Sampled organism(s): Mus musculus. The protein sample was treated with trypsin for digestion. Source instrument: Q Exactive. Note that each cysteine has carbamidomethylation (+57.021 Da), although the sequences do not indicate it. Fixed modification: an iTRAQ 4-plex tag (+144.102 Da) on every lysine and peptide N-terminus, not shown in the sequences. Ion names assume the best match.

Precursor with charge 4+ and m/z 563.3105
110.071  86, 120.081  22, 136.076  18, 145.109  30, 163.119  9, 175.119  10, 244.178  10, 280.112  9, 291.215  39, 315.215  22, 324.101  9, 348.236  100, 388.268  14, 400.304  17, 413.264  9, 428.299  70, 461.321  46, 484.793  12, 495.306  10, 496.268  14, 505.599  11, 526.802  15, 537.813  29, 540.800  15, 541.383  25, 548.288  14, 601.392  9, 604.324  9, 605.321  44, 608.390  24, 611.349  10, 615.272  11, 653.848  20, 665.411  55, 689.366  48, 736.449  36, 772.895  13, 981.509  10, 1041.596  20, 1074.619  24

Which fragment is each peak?
immonium H = 110.071, immonium F = 120.081, tag ion = 145.109, b1 = 244.178, y1 = 291.215, b2 = 315.215, y2 = 348.236, a3 = 400.304, b3 = 428.299, y3 = 461.321, b15 3+ = 505.599, b11 2+ = 540.800, b4 = 541.383, b17 3+ = 548.288, b12 2+ = 605.321, y4 = 608.390, b13 2+ = 653.848, y5 = 665.411, b14 2+ = 689.366, y6 = 736.449, y9 = 1041.596

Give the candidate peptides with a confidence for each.
#1 VALLSGGGSGHEPAHAGFIGK	99%

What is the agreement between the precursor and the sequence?
Calculated m/z 563.3113 implies an error of -1.4 ppm.

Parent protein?
Triokinase/FMN cyclase (Tkfc, Q8VC30), residues 49 to 69.